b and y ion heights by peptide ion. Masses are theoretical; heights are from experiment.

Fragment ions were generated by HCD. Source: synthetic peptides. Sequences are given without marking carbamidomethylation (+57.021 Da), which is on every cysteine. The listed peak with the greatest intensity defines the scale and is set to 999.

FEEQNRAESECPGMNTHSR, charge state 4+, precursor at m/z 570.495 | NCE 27
175.119	40	y1
249.119	649	y6^3
262.151	210	y2
277.118	470	b2
353.820	30	y9^3
373.174	40	y6^2
399.210	60	y3
402.685	30	b6^2
406.161	50	b3
450.211	639	y8^2
500.258	100	y4
502.725	60	b8^2
530.227	220	y9^2
582.586	110	y15^3
610.763	50	b10^2
614.300	250	y5
625.272	250	y16^3
638.264	120	y11^2
668.287	999	y17^3
690.778	70	b11^2
711.301	320	y18^3
738.304	40	y13^2
745.341	80	y6
802.362	110	y7
899.415	430	y8
1004.443	30	b8
1059.446	30	y9
1220.518	40	b10

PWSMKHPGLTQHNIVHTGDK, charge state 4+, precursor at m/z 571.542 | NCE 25
147.113	122	y1
279.138	122	y5^2
284.139	244	b2
384.187	207	b6^2
420.209	73	y4
442.235	73	y8^2
461.224	49	b8^2
467.568	146	b12^3
505.582	439	b13^3
506.267	719	y14^3
510.765	85	y9^2
543.277	292	b14^3
551.953	171	y15^3
557.268	231	y5
576.300	61	b15^3
621.986	37	b16^3
625.318	49	y11^2
630.307	85	b5
632.319	85	b11^2
656.336	280	y6
667.343	999	y18^3
700.848	85	b12^2
710.371	49	y13^2
713.018	134	b19^3
729.369	439	y19^3
757.870	37	b13^2
758.897	658	y14^2
767.366	61	b6
769.420	146	y7
827.426	61	y15^2
863.946	61	b15^2
883.463	85	y8

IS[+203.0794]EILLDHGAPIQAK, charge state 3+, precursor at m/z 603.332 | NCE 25
147.113	150	y1
218.150	360	y2
468.749	80	y9^2
525.291	290	y10^2
556.345	999	y5
581.833	260	y11^2
627.382	110	y6
638.375	480	y12^2
684.404	420	y7
702.896	819	y13^2
821.463	360	y8
936.490	629	y9
1049.574	999	y10
1162.658	150	y11

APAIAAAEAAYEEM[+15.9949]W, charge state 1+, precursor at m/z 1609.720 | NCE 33
169.097	529	b2
205.097	150	y1
240.134	529	b3
352.133	290	y2
353.218	859	b4
424.255	999	b5
481.175	50	y3
495.293	969	b6
566.330	470	b7
695.372	799	b8
766.409	559	b9
837.446	190	b10
1000.510	30	b11
1129.552	40	b12

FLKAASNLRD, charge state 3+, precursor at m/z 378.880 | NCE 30
134.045	180	y1
261.160	70	b2
290.146	420	y2
403.230	719	y3
437.741	420	y8^2
460.292	180	b4
494.283	70	y9^2
517.273	579	y4
531.329	110	b5
604.305	360	y5
618.361	70	b6
675.342	410	y6
746.379	999	y7

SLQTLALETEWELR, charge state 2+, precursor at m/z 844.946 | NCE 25
175.119	60	y1
201.123	80	b2
288.203	80	y2
329.182	130	b3
417.246	90	y3
430.230	170	b4
543.314	140	b5
603.325	150	y4
614.351	180	b6
727.435	70	b7
732.367	120	y5
744.888	110	y12^2
833.415	310	y6
856.477	50	b8
957.525	20	b9
962.458	490	y7
1075.542	599	y8
1086.568	10	b10
1146.579	999	y9
1259.663	220	y10
1272.647	10	b11
1360.711	260	y11
1401.690	10	b12
1488.769	30	y12

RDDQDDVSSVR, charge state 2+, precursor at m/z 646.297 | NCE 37
175.119	827	y1
272.135	310	b2
274.187	34	y2
361.219	69	y3
373.141	69	b6^2
387.162	723	b3
448.251	103	y4
515.221	69	b4
547.320	792	y5
630.248	413	b5
662.347	482	y6
745.275	999	b6
777.374	69	y7
844.343	103	b7
905.432	344	y8
931.375	103	b8
1018.407	172	b9
1020.459	207	y9
1117.476	103	b10
1135.486	207	y10

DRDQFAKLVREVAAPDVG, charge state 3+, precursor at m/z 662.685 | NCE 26
175.108	100	y2
387.187	180	y4
458.225	30	y5
487.756	10	b8^2
662.883	40	y13^2
729.397	50	b12^2
733.326	20	b6
764.915	140	b13^2
800.434	739	b14^2
848.960	30	b15^2
906.474	999	b16^2

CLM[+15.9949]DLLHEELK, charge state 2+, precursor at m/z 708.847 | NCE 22
260.197	999	y2
274.122	999	b2
655.341	999	y5
1143.571	999	y9

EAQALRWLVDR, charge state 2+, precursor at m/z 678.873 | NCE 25
175.119	976	y1
290.146	47	y2
329.146	35	b3
389.214	35	y3
400.183	35	b4
502.298	35	y4
513.267	35	b5
514.804	47	y8^2
614.352	529	y10^2
669.368	82	b6
688.378	94	y5
855.447	35	b7
968.531	59	b8
1067.600	71	b9
1182.627	999	b10

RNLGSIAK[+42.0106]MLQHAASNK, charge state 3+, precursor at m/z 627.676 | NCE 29
147.113	490	y1
261.156	100	y2
314.164	110	y6^2
348.188	180	y3
434.735	100	y8^2
441.761	480	b8^2
490.262	330	y5
500.256	90	y9^2
528.289	110	b5
627.321	999	y6
641.373	340	b6
696.382	430	b12^2
712.410	370	b7
731.901	350	b13^2
755.379	170	y7
767.420	529	b14^2
867.957	390	b16^2
868.464	799	y8
882.516	390	b8
999.504	200	y9
1013.556	160	b9
1126.640	180	b10
1254.699	340	b11

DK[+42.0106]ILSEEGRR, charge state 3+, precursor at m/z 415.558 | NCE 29
175.119	70	y1
194.624	40	y3^2
259.146	50	y4^2
286.140	190	b2
323.667	20	y5^2
367.183	200	y6^2
388.242	30	y3
399.224	30	b3
423.725	759	y7^2
480.267	999	y8^2
517.284	20	y4
565.320	40	y9^2
646.327	10	y5
733.359	50	y6
846.443	10	y7

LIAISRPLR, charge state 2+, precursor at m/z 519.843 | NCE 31
175.119	999	y1
227.175	840	b2
271.182	29	y4^2
298.213	608	b3
314.698	72	y5^2
371.240	188	y6^2
385.256	478	y3
406.759	507	y7^2
411.297	58	b4
463.301	463	y8^2
498.329	29	b5
541.357	43	y4
628.389	261	y5
654.430	203	b6
741.473	130	y6
751.482	29	b7
812.510	521	y7
864.567	478	b8
925.594	43	y8